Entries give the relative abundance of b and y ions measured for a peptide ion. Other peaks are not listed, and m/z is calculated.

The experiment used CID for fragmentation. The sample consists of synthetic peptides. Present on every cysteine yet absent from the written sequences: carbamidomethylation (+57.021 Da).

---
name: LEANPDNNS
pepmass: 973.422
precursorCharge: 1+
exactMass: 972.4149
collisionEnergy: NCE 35
mz: [428.214, 525.267, 546.215, 640.294, 754.337, 868.380]
intensity: [2, 2, 100, 4, 11, 38]
assignment: ["b4", "b5", "y5", "b6", "b7", "b8"]

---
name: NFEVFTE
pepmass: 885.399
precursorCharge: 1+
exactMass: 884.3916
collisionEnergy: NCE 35
mz: [262.119, 391.161, 396.177, 490.230, 495.245, 624.288, 637.298, 738.346, 771.356]
intensity: [13, 49, 4, 84, 15, 14, 98, 100, 3]
assignment: ["b2", "b3", "y3", "b4", "y4", "y5", "b5", "b6", "y6"]

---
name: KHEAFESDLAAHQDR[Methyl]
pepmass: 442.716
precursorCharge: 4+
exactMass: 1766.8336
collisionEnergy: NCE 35
mz: [189.135, 214.110, 266.161, 275.484, 277.133, 285.143, 304.162, 307.158, 313.826, 315.475, 320.662, 342.837, 353.170, 356.180, 371.680, 376.849, 385.851, 395.204, 400.528, 412.722, 415.196, 432.220, 434.874, 458.553, 466.241, 470.236, 472.709, 501.567, 513.752, 527.243, 529.251, 547.253, 564.770, 569.279, 578.273, 600.288, 613.309, 640.316, 651.807, 668.818, 711.353, 742.352]
intensity: [4, 1, 3, 3, 3, 18, 3, 16, 2, 1, 11, 7, 2, 22, 29, 5, 3, 5, 2, 45, 7, 11, 11, 1, 6, 25, 12, 2, 100, 5, 4, 5, 5, 32, 38, 4, 7, 5, 8, 2, 3, 4]
assignment: ["y1", "y5^3", "b2", "y7^3", "b7^3", "y4^2", "y2", "b5^2", "y8^3", "b8^3", "y5^2", "y9^3", "b9^3", "y6^2", "b6^2", "b10^3", "y10^3", "b3", "b11^3", "y7^2", "b7^2", "y3", "y11^3", "y12^3", "b4", "y8^2", "b8^2", "y13^3", "y9^2", "b14^3", "b9^2", "y14^3", "b10^2", "y4", "y10^2", "b11^2", "b5", "y5", "y11^2", "b12^2", "y6", "b6"]

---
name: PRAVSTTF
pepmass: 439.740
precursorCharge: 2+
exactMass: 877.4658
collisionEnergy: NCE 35
mz: [166.086, 254.161, 267.134, 306.677, 325.198, 357.201, 368.182, 391.214, 424.267, 455.214, 511.299, 612.346, 625.319, 713.394]
intensity: [55, 5, 39, 1, 9, 32, 4, 2, 33, 7, 14, 37, 2, 100]
assignment: ["y1", "b2", "y2", "b6^2", "b3", "b7^2", "y3", "y7^2", "b4", "y4", "b5", "b6", "y6", "b7"]

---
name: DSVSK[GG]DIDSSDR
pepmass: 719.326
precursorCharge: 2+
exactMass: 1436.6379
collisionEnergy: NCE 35
mz: [290.146, 302.135, 377.178, 389.167, 430.211, 464.210, 525.247, 568.763, 579.237, 618.297, 631.305, 632.270, 661.813, 692.321, 746.332, 807.348, 859.416, 974.443, 1049.486, 1061.475, 1136.518, 1148.507, 1235.586, 1263.534]
intensity: [6, 5, 12, 6, 1, 60, 17, 100, 68, 65, 20, 4, 96, 42, 19, 90, 25, 25, 24, 7, 45, 3, 2, 8]
assignment: ["y2", "b3", "y3", "b4", "b7^2", "y4", "y8^2", "y9^2", "y5", "y10^2", "b5", "b11^2", "y11^2", "y6", "b6", "y7", "b7", "b8", "y8", "b9", "y9", "b10", "y10", "b11"]

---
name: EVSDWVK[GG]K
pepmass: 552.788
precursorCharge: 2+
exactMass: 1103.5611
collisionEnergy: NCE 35
mz: [229.118, 316.150, 337.703, 389.251, 395.216, 431.177, 438.732, 479.735, 488.319, 617.257, 674.398, 716.325, 789.425, 876.457, 958.463]
intensity: [5, 2, 1, 53, 8, 12, 23, 6, 100, 14, 24, 20, 11, 28, 19]
assignment: ["b2", "b3", "y4^2", "y2", "y5^2", "b4", "y6^2", "b7^2", "y3", "b5", "y4", "b6", "y5", "y6", "b7"]

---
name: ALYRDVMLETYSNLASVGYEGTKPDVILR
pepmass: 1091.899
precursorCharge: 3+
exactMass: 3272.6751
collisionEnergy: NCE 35
mz: [310.164, 348.192, 356.721, 401.287, 420.769, 425.218, 471.293, 499.803, 500.355, 504.293, 564.325, 596.805, 615.382, 619.320, 645.856, 674.367, 678.337, 712.435, 718.388, 721.853, 723.901, 767.417, 778.874, 802.936, 835.416, 840.530, 849.429, 859.478, 870.935, 914.451, 916.499, 941.578, 960.015, 962.513, 963.985, 992.496, 998.599, 1041.547, 1074.027, 1092.071, 1127.642, 1138.549, 1156.592, 1167.060, 1192.603, 1213.134, 1217.583, 1278.654, 1281.631, 1290.705, 1328.189, 1347.727, 1355.666, 1385.702, 1387.671, 1437.205, 1442.698, 1446.795, 1463.753, 1493.747, 1533.827, 1545.284, 1550.289, 1556.741, 1601.826, 1604.864, 1669.825, 1717.948, 1740.863, 1827.895, 1926.963, 1983.984]
intensity: [3, 2, 2, 3, 3, 1, 8, 11, 42, 9, 7, 9, 17, 15, 23, 28, 4, 94, 20, 7, 7, 27, 17, 8, 44, 33, 34, 16, 17, 10, 11, 35, 13, 67, 39, 20, 72, 18, 85, 1, 41, 10, 7, 2, 32, 16, 4, 7, 6, 36, 9, 100, 33, 13, 23, 6, 13, 25, 7, 6, 39, 3, 4, 17, 1, 23, 15, 2, 14, 3, 11, 3]
assignment: ["b5^2", "b3", "y6^2", "y3", "y7^2", "b7^2", "y8^2", "y9^2", "y4", "b4", "y10^2", "b10^2", "y5", "b5", "y11^2", "y12^2", "b11^2", "y6", "b6", "b12^2", "y13^2", "y14^2", "b13^2", "y15^2", "b14^2", "y7", "b7", "y16^2", "b15^2", "b16^2", "y17^2", "y8", "y18^2", "b8", "b17^2", "b18^2", "y9", "y19^2", "b19^2", "y20^2", "y10", "b20^2", "y21^2", "b21^2", "b10", "y22^2", "b22^2", "y23^2", "b23^2", "y11", "y24^2", "y12", "b11", "y25^2", "b25^2", "b26^2", "b12", "y13", "y26^2", "b27^2", "y14", "y27^2", "b28^2", "b13", "y28^2", "y15", "b14", "y16", "b15", "b16", "b17", "b18"]

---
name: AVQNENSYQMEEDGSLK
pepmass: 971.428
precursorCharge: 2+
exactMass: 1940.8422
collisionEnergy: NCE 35
mz: [299.171, 347.229, 404.250, 413.214, 518.734, 519.277, 542.257, 600.266, 648.320, 656.300, 700.804, 743.332, 765.325, 777.362, 822.346, 886.376, 906.395, 908.403, 935.910, 1034.454, 1036.462, 1165.494, 1199.525, 1286.557, 1294.537, 1400.600, 1423.579, 1529.642, 1538.606, 1643.685, 1771.744, 1795.744]
intensity: [4, 2, 23, 8, 1, 23, 27, 2, 51, 12, 10, 18, 2, 66, 10, 51, 29, 100, 23, 20, 71, 18, 61, 48, 18, 72, 10, 22, 9, 27, 2, 7]
assignment: ["b3", "y3", "y4", "b4", "y9^2", "y5", "b5", "y10^2", "y6", "b6", "y12^2", "b7", "y13^2", "y7", "y14^2", "y15^2", "b8", "y8", "y16^2", "b9", "y9", "b10", "y10", "y11", "b11", "y12", "b12", "y13", "b13", "y14", "y15", "b16"]